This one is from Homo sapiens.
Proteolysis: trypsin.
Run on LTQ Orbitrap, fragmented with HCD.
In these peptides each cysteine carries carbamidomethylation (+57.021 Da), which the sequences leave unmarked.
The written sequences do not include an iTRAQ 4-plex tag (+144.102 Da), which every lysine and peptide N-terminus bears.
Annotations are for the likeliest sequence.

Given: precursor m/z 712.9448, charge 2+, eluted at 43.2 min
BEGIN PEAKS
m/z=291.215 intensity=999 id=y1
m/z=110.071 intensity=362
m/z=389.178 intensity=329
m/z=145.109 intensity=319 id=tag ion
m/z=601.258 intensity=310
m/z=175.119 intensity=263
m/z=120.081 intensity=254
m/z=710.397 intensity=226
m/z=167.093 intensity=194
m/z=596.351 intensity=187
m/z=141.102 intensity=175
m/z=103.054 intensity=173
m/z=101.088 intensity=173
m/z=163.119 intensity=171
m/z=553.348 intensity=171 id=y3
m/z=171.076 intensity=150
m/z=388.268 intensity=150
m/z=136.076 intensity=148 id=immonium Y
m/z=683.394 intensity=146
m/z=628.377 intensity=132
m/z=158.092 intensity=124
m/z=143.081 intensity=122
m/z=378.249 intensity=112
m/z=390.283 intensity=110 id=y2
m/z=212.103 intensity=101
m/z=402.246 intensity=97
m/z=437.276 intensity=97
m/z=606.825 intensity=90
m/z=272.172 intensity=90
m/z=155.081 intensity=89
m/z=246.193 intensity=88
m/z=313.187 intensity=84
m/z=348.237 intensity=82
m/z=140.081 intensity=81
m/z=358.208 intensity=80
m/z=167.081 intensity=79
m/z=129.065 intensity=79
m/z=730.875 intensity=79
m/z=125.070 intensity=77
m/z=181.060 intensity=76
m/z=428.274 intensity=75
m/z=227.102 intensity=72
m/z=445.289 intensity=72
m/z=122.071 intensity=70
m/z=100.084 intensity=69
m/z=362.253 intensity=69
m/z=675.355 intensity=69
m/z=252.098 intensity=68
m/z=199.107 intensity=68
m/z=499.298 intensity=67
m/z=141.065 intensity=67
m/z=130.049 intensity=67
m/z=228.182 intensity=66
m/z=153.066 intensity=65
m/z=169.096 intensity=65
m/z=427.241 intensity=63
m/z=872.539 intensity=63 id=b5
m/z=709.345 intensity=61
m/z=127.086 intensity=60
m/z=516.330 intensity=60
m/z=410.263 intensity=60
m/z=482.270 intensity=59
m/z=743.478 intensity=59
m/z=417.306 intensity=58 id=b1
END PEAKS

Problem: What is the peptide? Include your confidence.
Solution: KLINDYVK, very likely, 90%

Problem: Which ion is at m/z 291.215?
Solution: The annotation at m/z 291.215 is y1, which stands for the last residue (K), charge 1+.

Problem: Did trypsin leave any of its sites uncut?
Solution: Yes, 1; the enzyme did not cut after K1.

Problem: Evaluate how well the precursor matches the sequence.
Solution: A theoretical m/z of 712.9455 puts the error at -1.0 ppm.

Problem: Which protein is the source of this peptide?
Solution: Alpha-1-antichymotrypsin (SERPINA3, P01011), residues 178 to 185.